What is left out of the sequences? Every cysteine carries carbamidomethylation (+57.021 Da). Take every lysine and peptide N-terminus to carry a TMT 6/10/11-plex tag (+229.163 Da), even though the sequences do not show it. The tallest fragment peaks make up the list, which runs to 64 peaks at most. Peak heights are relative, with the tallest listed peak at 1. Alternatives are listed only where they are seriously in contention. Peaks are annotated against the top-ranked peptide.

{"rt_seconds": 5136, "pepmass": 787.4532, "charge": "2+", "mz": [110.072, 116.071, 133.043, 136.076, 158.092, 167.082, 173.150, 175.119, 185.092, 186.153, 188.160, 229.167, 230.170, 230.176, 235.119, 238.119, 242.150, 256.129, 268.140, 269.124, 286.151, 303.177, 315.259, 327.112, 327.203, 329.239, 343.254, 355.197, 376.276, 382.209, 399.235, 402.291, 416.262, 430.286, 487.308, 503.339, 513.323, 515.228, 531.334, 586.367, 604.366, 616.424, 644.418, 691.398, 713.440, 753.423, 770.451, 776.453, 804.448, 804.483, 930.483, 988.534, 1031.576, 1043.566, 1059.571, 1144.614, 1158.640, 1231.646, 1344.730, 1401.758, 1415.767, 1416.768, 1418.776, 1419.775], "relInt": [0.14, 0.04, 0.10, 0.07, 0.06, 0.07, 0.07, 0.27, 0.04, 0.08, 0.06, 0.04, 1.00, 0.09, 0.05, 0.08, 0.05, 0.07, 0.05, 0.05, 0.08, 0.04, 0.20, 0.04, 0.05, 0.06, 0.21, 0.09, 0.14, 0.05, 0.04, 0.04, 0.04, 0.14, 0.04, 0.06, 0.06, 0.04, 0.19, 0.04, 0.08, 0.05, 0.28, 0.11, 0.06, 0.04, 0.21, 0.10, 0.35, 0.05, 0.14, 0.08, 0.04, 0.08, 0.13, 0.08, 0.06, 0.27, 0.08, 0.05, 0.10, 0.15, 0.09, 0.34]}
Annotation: y(1) (175.119), y(2) (303.177), y(3) (416.262), y(5) (586.367), y(7) (770.451), y(8) (930.483), y(9) (1043.566), y(10) (1144.614), y(11) (1231.646), b(1) (343.254), b(2) (430.286), b(3) (531.334), b(4) (644.418), b(5) (804.448), b(7) (988.534), b(8) (1059.571), b(9) (1158.640), y(1)-17 (158.092), y(2)-17 (286.151), y(3)-17 (399.235), y(7)-17 (753.423), b(3)-18 (513.323), a(1) (315.259), a(2) (402.291), a(3) (503.339), a(4) (616.424), a(5) (776.453), a(8) (1031.576), int. PS-18 (167.082), int. PS (185.092), int. PSA-18 (238.119), int. LQ (242.150), int. PSA (256.129), int. PSAV (355.197), imm. C(cam) (133.043), whole tag (230.170)
Putative peptide: LSTLCPSAVLQR
Confidence in the match: near certain
PTMs: only the fixed ones
Molecular formula: C65[13C]4H121N18[15N]O20S
Calculated mass: 1572.8861 Da
Precursor mass error: +3.7 ppm
Backbone bonds with an ion: 10 of 11
From protein: Cullin-associated NEDD8-dissociated protein 1 (CAND1, Q86VP6)
Residues: 1130-1141
Protein's organism: Homo sapiens
Precursor neutral mass: 1572.892 Da
Residues whose order the peaks leave open: P6-S7

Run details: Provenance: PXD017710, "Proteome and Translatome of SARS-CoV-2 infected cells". In terms of species, the sample is from Homo sapiens. Human cells were infected with SARS-CoV-2 and their proteome and translatome were profiled at 2, 6, 10 and 24 hours after infection. Samples were multiplexed with TMT labelling, with a bridge channel of control sample, and the pooled multiplex was fractionated by high-pH reversed-phase chromatography. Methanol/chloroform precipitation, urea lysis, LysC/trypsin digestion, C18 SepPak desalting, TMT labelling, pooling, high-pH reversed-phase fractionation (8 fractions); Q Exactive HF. Conditions of this sample: run type: fraction series; material: cells; fraction: 7. Digestion: trypsin. Mass spectrometer: Q Exactive HF. Fragmentation method: HCD.